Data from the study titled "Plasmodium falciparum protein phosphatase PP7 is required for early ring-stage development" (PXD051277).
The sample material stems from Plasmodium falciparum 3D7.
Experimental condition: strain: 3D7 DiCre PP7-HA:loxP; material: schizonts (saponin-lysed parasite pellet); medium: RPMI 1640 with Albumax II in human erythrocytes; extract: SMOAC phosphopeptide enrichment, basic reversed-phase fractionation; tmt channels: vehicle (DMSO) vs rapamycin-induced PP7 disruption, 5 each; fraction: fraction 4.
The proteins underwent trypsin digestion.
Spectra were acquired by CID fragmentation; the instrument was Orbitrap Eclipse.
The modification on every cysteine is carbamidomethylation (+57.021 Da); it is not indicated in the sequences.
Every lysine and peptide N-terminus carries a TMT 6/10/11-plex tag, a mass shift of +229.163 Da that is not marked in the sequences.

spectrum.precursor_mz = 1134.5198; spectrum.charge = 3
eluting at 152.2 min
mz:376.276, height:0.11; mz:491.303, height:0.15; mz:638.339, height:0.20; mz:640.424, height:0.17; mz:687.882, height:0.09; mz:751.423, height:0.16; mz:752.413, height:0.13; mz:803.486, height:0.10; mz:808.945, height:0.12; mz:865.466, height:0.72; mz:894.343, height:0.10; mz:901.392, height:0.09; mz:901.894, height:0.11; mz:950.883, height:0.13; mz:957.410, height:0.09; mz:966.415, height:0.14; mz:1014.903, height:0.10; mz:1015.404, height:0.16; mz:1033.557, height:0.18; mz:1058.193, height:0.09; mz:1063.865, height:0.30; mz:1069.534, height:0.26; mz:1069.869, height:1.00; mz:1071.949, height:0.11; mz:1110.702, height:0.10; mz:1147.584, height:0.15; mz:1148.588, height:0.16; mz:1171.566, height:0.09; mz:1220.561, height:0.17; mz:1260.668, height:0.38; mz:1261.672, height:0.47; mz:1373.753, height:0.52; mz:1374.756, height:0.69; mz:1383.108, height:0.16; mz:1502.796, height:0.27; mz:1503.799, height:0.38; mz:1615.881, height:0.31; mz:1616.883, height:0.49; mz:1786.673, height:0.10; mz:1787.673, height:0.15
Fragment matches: 376.28 y(1), 491.30 y(2), 638.34 y(3), 640.42 b(4), 751.42 y(4), 803.49 b(5), 865.47 y(5), 901.39 y(13)-H3PO4++, 901.89 y(13)-H3PO4++ isotope, 1014.90 y(14)++, 1015.40 y(14)++ isotope, 1033.56 y(7)-H3PO4, 1147.58 b(8), 1148.59 b(8) isotope, 1260.67 b(9), 1261.67 b(9) isotope, 1373.75 b(10), 1374.76 b(10) isotope, 1502.80 b(11), 1503.80 b(11) isotope, 1615.88 b(12), 1616.88 b(12) isotope, 1786.67 y(12), 1787.67 y(12) isotope
Assignment: VTPIYDNDIIEIS(ph)DEDES(ph)VNLM(ox)DK
ID confidence: 0.99
Other possibilities: -
Modified residues: phosphorylation on S13, phosphorylation on S18 and oxidation on M22
Elemental formula: C134[13C]8H229N29[15N]2O58P2S
Theoretical neutral mass: 3400.5328 Da
Explained intensity: 67%
Protein's organism: Plasmodium falciparum
Observed mass: 3400.538 Da